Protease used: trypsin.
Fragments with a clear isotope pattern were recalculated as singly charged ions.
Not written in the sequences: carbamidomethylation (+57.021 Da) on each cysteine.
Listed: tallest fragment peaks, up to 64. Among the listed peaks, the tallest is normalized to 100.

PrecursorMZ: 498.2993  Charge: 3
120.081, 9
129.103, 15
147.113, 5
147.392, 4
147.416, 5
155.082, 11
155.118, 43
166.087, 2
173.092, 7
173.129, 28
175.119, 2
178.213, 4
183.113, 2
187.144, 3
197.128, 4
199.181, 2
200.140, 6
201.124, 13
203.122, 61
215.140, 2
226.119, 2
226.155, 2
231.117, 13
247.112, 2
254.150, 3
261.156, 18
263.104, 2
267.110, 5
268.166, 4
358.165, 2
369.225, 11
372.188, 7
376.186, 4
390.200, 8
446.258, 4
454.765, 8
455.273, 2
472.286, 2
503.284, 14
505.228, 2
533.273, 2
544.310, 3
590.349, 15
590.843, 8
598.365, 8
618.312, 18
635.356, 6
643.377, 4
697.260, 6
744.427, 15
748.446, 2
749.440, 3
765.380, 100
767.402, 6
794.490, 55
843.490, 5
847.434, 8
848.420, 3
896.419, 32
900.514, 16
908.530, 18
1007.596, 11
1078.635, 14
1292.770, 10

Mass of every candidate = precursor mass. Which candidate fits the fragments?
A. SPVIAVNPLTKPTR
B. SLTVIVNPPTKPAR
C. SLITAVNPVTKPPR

The answer is C, SLITAVNPVTKPPR. Matched b and y ions stand at 1 for A, 3 for B and 11 for C.

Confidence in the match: firm, 99%
Identified fragments:
- 173.129: a2
- 175.119: y1
- 183.113: b2-H2O
- 201.124: b2
- 369.225: y3
- 446.258: y8-NH3^2
- 454.765: y8^2
- 590.349: y11^2
- 598.365: y5
- 794.490: y7
- 908.530: y8
- 1007.596: y9
- 1078.635: y10
- 1292.770: y12